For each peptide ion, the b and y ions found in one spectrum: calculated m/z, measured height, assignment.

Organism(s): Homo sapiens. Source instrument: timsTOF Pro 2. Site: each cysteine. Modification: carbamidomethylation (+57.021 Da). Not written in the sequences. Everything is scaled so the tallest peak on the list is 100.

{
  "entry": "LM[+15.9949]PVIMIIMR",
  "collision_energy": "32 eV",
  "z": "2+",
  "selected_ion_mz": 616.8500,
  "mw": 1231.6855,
  "mzs": [261.127,419.243,457.248,532.328,663.368,776.452,875.521,972.573],
  "intensities": [50.9,18.3,12.8,61.9,71.1,48.6,30.3,100.0],
  "annotation": ["b2","y3","b4","y4","y5","y6","y7","y8"]
}

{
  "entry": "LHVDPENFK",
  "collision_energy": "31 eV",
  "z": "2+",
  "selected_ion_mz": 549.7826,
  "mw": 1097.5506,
  "mzs": [251.150,294.181,408.224,465.246,537.267,562.298,634.320,691.341,749.346,805.384,848.415,985.474],
  "intensities": [79.7,58.6,100.0,23.4,68.8,65.6,75.8,57.8,93.8,7.0,55.5,18.0],
  "annotation": ["b2","y2","y3","b4","y4","b5","y5","b6","y6","b7","y7","y8"]
}

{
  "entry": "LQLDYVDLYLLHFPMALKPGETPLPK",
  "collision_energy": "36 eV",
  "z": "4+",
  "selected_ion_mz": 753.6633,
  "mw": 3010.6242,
  "mzs": [242.150,419.737,470.261,689.892,763.426,838.467,847.420,888.497,945.039,966.562,1026.571,1087.590,1150.683,1271.693,1329.206,1378.776],
  "intensities": [49.7,100.0,57.3,66.9,54.2,28.0,35.7,45.2,42.7,32.5,36.3,5.7,29.9,30.6,45.8,31.2],
  "annotation": ["b2","y8(2+)","b4","y13(2+)","y14(2+)","y8","b7","y16(2+)","y17(2+)","y9","y18(2+)","b18(2+)","y11","y22(2+)","y23(2+)","y13"]
}

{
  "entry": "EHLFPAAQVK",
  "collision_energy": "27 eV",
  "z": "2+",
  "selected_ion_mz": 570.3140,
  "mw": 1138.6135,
  "mzs": [246.181,380.193,445.277,613.367,695.351,760.435,873.519,894.447],
  "intensities": [49.8,84.7,52.1,100.0,63.2,86.0,76.8,65.1],
  "annotation": ["y2","b3","y4","y6","b6","y7","y8","b8"]
}